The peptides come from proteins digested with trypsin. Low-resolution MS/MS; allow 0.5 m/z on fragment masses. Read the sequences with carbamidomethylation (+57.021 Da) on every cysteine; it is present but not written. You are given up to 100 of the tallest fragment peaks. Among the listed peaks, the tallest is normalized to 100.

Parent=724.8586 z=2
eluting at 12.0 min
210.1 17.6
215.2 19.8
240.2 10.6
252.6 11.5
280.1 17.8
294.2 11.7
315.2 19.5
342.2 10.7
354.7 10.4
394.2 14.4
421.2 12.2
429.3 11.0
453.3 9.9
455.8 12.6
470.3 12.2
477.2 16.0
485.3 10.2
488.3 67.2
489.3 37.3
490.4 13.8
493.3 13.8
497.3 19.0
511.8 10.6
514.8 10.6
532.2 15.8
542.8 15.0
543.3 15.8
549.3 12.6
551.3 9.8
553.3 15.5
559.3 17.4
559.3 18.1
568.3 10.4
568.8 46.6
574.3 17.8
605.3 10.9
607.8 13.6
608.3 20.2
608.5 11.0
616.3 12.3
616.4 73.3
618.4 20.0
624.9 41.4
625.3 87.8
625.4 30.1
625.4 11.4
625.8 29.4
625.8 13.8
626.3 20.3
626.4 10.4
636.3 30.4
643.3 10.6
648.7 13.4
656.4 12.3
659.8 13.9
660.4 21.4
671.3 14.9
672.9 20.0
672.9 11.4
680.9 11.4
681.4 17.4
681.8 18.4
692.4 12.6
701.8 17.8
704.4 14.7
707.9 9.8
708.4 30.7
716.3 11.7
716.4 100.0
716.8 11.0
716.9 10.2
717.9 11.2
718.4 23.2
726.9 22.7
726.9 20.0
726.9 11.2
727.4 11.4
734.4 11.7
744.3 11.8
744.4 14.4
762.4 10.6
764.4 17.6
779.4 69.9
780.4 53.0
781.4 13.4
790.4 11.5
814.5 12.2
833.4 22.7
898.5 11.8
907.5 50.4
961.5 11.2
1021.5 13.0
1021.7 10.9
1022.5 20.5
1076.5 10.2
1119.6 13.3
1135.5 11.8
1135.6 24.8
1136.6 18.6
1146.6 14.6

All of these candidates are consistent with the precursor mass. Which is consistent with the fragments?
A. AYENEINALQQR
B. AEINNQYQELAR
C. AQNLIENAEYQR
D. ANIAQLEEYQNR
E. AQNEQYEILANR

Option B: AEINNQYQELAR.

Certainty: near certain
Matched peaks: y3-NH3 342.2; y4-H2O 470.3; y4 488.3; y9++ 568.3; y5 616.4; y10++ 625.3; y6-NH3 762.4; y6 779.4; b7 833.4; y7 907.5; b8 961.5; y8 1021.5; y9 1135.6; y9 13C 1136.6